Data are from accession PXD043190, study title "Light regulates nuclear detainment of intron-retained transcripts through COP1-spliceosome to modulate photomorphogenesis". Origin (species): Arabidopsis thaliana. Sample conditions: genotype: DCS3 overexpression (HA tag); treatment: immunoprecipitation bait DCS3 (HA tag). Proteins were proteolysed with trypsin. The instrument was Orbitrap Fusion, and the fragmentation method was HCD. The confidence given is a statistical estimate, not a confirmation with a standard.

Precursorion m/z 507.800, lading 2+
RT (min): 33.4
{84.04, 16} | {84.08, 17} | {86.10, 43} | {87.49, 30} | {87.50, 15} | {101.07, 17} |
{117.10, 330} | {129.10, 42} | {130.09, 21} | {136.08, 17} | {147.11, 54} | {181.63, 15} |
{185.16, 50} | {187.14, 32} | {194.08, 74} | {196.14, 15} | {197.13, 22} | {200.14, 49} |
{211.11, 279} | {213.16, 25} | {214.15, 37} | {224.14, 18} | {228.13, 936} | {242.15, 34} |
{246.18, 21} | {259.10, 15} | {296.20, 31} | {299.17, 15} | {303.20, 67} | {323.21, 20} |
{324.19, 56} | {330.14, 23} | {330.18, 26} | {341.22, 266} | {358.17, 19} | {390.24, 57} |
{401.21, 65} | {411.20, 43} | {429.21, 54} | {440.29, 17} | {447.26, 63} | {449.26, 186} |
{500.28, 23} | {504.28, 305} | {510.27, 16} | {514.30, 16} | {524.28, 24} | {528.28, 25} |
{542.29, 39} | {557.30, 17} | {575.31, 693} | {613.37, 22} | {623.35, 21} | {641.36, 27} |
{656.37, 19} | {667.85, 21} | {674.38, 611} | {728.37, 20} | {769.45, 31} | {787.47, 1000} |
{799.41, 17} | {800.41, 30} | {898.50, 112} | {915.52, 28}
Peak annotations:
147.11	y1 +K
246.18	y2 +V
303.20	y3 +G
390.24	y4 +S
447.26	y5 +G
504.28	y6 +G
575.31	y7 +A
674.38	y8 +V
787.47	y9 +L
915.52	y10 +Q
228.13	b2 +VQ
341.22	b3 +L
440.29	b4 +V
129.10	y1-H2O
130.09	y1-NH3
557.30	y7-H2O
656.37	y8-H2O
769.45	y9-H2O
898.50	y10-NH3
449.26	y10-H2O^2
211.11	b2-NH3
323.21	b3-H2O
324.19	b3-NH3
200.14	a2
185.16	internal LV-CO
213.16	internal LV
214.15	internal QL-CO
242.15	internal QL
259.10	internal GGSG
84.04	immonium Q-NH3
84.08	immonium K-NH3
86.10	immonium L/I
101.07	immonium Q
Candidate peptides:
#1 VQLVAGGSGVK, confident
Intensity explained: 82%
Backbone bonds with an ion: 10 of 10
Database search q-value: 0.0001
Neutral mass: 1013.585 Da
Termini: one end was not made by the enzyme